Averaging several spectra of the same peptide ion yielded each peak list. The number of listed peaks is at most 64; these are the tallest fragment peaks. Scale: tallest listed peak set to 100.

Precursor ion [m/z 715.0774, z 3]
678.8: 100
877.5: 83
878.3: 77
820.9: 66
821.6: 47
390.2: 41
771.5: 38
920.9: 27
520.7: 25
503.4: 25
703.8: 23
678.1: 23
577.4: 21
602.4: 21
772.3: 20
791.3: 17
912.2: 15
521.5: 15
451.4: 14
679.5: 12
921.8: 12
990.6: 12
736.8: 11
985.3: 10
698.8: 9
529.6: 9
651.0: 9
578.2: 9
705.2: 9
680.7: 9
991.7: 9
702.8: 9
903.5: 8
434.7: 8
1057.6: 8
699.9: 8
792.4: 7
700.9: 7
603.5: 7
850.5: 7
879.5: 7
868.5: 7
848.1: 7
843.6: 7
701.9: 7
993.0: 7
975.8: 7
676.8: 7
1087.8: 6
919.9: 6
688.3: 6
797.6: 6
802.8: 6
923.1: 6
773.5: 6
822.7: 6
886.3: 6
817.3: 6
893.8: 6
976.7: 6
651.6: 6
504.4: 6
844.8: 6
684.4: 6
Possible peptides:
1. [iTRAQ8plex]-EHILAGDIFQIVLSQR: 0.99
Modified residues: an iTRAQ 8-plex tag on the N-terminus
Formula: C90[13C]7H159N26[15N]O27
Calculated mass: 2142.2104 Da
Backbone bonds with an ion: 11 of 15
Order not fixed by the main ion series: E1-I3, G6-D7, Q10-I11
Peak identities: y3+ (390.2) | y4+ (503.4) | y4+ M+1 (504.4) | b7++ (520.7) | b8++ (577.4) | y5+ (602.4) | y5+ M+1 (603.5) | b9++ (651.0) | b3+ (684.4) | b11++ (771.5) | b4+ (797.6) | b12++ (820.9) | y7+ (843.6) | b5-H2O+ (850.5) | b5+ (868.5) | b13++ (877.5) | b14-H2O++ (912.2) | b14++ (920.9) | b15++ (985.3) | y8+ (990.6) | y8+ M+1 (991.7)

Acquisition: The specimen is from Arabidopsis thaliana. Dissociation method: CID. Expect fragment mass errors of up to 0.5 m/z.